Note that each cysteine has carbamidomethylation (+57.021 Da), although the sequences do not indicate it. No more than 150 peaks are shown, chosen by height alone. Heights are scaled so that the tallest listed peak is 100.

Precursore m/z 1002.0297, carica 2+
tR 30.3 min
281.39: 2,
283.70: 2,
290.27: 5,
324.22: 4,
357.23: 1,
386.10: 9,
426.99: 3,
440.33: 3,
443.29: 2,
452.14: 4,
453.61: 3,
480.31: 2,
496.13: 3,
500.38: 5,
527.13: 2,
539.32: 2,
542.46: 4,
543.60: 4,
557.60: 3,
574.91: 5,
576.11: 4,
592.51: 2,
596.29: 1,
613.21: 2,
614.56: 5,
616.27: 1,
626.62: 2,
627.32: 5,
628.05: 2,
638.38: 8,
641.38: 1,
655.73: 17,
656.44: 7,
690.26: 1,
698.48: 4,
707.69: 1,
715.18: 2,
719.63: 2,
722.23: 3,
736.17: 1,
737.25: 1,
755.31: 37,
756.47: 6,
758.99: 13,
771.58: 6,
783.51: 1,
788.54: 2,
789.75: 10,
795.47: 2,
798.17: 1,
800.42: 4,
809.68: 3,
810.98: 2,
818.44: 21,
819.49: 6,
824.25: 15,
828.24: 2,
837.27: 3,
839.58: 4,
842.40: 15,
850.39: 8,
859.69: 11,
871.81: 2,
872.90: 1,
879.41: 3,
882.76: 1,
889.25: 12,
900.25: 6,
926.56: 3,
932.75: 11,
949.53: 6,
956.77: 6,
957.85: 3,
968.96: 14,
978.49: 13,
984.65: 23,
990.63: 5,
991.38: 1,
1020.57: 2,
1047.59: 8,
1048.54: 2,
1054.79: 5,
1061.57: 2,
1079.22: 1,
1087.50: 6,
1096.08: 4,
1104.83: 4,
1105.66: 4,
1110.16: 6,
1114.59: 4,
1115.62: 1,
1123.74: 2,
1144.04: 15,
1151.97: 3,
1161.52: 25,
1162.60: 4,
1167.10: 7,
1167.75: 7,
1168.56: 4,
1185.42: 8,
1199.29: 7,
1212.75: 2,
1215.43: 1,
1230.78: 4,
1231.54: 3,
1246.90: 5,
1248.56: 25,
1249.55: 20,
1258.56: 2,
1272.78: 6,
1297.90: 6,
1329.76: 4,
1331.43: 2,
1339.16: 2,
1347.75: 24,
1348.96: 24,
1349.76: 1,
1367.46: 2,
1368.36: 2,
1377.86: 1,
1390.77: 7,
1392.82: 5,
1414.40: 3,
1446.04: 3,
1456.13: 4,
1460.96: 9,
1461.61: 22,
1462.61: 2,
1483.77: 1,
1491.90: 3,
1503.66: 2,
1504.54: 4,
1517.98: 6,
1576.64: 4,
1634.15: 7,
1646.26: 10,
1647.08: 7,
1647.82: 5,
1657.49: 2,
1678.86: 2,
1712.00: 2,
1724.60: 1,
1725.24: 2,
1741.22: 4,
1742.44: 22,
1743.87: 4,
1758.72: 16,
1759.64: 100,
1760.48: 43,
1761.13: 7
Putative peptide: AAVEEGVVSGGGTAYINAIPK [0.99]
Mods: none; Elemental formula: C88H143N23O30; Calculated mass: 2002.0371 Da; Intensity explained: 43%; Bond coverage: 9 of 20; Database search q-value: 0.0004; Source protein: Chaperonin GroEL (groL, A0A1F2PEH1); Location: 403-423; Measured neutral mass: 2002.045 Da
Explained peaks: 656.44: b7 | 755.31: b8 | 756.47: b8 M+1 | 800.42: y7-H2O | 818.44: y7 | 819.49: y7 M+1 | 824.25: b9-H2O | 842.40: b9 | 889.25: y8 | 990.63: y9 | 1047.59: y10 | 1048.54: y10 M+1 | 1087.50: y11-NH3 | 1114.59: b13 | 1115.62: b13 M+1 | 1161.52: y12 | 1162.60: y12 M+1 | 1185.42: b14 | 1248.56: y13 | 1249.55: y13 M+1 | 1347.75: y14 | 1461.61: b16 | 1462.61: b16 M+1 | 1743.87: y18-H2O | 1759.64: b19 | 1760.48: b19 M+1

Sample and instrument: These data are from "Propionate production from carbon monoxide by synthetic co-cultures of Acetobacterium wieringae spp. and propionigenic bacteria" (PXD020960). The study's record names Acetobacterium wieringae and Anaerotignum neopropionicum DSM 3847. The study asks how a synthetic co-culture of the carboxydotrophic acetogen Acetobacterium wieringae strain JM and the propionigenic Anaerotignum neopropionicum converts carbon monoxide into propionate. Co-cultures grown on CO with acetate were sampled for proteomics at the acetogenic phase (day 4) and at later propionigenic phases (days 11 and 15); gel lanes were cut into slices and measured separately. The sample: strain: Acetobacterium wieringae strain JM + Anaerotignum neopropionicum DSM 3847; material: cell pellet; treatment: carbon monoxide with 20 mM acetate; medium: basal medium with 1 mM formate, 0.1 g/L yeast extract, 20 mM acetate, CO/N2/CO2 (50:30:20) headspace; time: day 4; extract: SDS lysate, in-gel trypsin digest; fraction: gel slice 2. enzyme=trypsin. Spectra from LTQ Orbitrap, fragmentation method CID. Fragment masses are of low resolution, good to about 0.5 m/z.